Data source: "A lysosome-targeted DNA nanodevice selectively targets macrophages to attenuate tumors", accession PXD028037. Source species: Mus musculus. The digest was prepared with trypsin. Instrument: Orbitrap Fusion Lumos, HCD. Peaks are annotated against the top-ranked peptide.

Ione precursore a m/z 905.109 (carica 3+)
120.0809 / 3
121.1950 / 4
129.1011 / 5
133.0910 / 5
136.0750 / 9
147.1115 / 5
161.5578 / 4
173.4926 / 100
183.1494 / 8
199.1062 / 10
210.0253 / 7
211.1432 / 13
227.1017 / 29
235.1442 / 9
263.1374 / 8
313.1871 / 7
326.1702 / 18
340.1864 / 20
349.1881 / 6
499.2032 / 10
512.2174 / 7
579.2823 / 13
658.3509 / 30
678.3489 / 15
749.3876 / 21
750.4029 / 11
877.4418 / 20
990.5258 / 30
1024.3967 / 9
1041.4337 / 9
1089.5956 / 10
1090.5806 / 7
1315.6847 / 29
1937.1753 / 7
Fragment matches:
658.3509 y(12) 2+
990.5258 y(9)
227.1017 internal-EP
1315.6847 y(12)
749.3876 y(7)
877.4418 y(8)
340.1864 internal-PLE
326.1702 internal-PEV
678.3489 y(6)
211.1432 internal-PL
579.2823 y(5)
1089.5956 y(10)
199.1062 internal-TP
136.0750 Y immonium
235.1442 a(2)
1041.4337 b(9)-H2O
263.1374 b(2)
183.1494 internal-PL-CO
313.1871 internal-IQA
349.1881 y(3)
147.1115 y(1)
129.1011 y(1)-H2O
Top candidate: VYMDYNATTPLEPEVIQAVTEAMK
Conf.: 0.90
Modified residues: none; Elemental formula: C120H189N27O40S2; Calculated mass: 2712.3027 Da; Bond coverage: 10 of 23; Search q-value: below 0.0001; Protein: Selenocysteine lyase (Scly, Q9JLI6); Protein positions: 20-43; Stretches of unproven order: V1-Y2, M3-E12, P13-E14, T20-E21, A22-M23